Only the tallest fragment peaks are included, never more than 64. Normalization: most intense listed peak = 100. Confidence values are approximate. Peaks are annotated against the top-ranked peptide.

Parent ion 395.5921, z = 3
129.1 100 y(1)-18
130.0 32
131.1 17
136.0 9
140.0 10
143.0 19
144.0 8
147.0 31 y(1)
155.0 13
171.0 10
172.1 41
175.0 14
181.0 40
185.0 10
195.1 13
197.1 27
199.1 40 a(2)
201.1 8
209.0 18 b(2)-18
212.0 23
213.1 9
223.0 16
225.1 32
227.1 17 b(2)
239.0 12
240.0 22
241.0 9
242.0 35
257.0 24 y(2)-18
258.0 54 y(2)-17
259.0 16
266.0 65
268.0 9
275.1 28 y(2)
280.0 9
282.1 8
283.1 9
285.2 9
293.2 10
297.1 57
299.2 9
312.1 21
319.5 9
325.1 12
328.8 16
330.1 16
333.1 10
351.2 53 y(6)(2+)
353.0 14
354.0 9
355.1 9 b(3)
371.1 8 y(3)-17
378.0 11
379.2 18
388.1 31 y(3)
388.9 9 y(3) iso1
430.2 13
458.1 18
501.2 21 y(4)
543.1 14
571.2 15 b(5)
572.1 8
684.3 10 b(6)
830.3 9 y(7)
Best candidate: LLKESLLLQK (very strong, 99%)
Calculated monoisotopic mass: 1183.7540 Da | Matched intensity: 37% | Backbone bonds with an ion: 8 of 9 | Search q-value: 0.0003 | Protein: Spectrin alpha chain, erythrocytic 1 (SPTA1, P02549) | Location: 577-586 | Measured neutral mass: 1183.754 Da

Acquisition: Species of origin: Homo sapiens. Sample details: run type: fraction series; material: subcutaneous adipose tissue; fraction: gel slice 1. Proteins were digested with trypsin. The instrument was Orbitrap Fusion Lumos. Fragments were measured at unit resolution, so match them within 0.5 m/z.